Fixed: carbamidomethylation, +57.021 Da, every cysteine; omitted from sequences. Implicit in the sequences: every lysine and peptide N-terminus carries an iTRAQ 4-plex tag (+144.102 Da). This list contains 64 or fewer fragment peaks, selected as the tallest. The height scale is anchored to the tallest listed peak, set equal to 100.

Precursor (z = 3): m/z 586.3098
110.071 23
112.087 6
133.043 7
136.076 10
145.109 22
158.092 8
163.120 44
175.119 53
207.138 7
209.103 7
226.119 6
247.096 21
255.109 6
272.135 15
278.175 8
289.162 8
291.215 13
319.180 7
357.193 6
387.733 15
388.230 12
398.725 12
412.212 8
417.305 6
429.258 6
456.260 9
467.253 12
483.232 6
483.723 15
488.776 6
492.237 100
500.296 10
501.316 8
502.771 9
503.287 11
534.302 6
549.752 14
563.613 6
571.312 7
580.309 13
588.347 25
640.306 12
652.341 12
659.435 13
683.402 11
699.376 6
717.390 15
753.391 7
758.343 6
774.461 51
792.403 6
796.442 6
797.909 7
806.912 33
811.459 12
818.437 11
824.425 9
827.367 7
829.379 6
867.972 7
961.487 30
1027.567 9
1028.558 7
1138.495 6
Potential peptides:
- KIEDHAISYTNR with a sodium ion in place of a proton (+21.982 Da); the site is not settled [90%]
Neutral mass: 1755.908 Da
Peak labels:
110.071 23 imm H
112.087 6 imm R-NH3
133.043 7 unassigned
136.076 10 imm Y
145.109 22 whole tag
158.092 8 y(1)-NH3
163.120 44 unassigned
175.119 53 y(1)
207.138 7 unassigned
209.103 7 unassigned
226.119 6 unassigned
247.096 21 unassigned
255.109 6 unassigned
272.135 15 y(2)-NH3
278.175 8 unassigned
289.162 8 y(2)
291.215 13 unassigned
319.180 7 unassigned
357.193 6 unassigned
387.733 15 unassigned
388.230 12 unassigned
398.725 12 b(4)++
412.212 8 unassigned
417.305 6 b(1)
429.258 6 unassigned
456.260 9 unassigned
467.253 12 b(5)++
483.232 6 unassigned
483.723 15 unassigned
488.776 6 unassigned
492.237 100 unassigned
500.296 10 unassigned
501.316 8 unassigned
502.771 9 b(6)++
503.287 11 unassigned
534.302 6 unassigned
549.752 14 y(9)++
563.613 6 unassigned
571.312 7 unassigned
580.309 13 precursor-H2O+++
588.347 25 unassigned
640.306 12 y(5)
652.341 12 unassigned
659.435 13 b(3)
683.402 11 unassigned
699.376 6 unassigned
717.390 15 unassigned
753.391 7 y(6)
758.343 6 unassigned
774.461 51 unassigned
792.403 6 unassigned
796.442 6 b(4)
797.909 7 unassigned
806.912 33 unassigned
811.459 12 unassigned
818.437 11 unassigned
824.425 9 y(7)
827.367 7 unassigned
829.379 6 unassigned
867.972 7 unassigned
961.487 30 y(8)
1027.567 9 unassigned
1028.558 7 unassigned
1138.495 6 unassigned

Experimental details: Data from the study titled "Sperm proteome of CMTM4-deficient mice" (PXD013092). Source species: Mus musculus. Experimental condition: material: sperm; itraq mix: Cmtm4 knockout and wild type. The proteins underwent trypsin digestion. Analysis was carried out on Q Exactive.